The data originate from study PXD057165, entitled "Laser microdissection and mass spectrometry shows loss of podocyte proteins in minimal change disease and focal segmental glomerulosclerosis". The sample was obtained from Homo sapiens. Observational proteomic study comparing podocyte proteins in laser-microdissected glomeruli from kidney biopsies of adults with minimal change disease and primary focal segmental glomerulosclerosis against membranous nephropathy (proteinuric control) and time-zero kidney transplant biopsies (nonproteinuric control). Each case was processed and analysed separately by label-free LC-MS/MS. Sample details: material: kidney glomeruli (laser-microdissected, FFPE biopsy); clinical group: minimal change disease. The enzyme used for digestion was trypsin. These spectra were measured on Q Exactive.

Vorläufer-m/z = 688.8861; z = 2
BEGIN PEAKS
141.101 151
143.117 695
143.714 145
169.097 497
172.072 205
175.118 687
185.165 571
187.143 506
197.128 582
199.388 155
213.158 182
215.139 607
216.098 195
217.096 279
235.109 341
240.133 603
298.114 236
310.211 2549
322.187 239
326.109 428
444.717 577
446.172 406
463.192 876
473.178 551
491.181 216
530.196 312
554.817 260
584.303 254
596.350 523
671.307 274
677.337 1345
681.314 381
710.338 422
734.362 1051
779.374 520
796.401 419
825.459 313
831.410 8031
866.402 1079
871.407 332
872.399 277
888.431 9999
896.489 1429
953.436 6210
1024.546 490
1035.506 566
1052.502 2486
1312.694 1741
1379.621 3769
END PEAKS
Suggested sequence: APALQAQTPGLGPR
Confidence: 80%
Precursor neutral mass: 1375.758 Da
Peak labels: 141.10 a2 | 169.10 b2 | 175.12 y1 | 240.13 b3 | 596.35 y6 | 825.46 y8 | 896.49 y9 | 1024.55 y10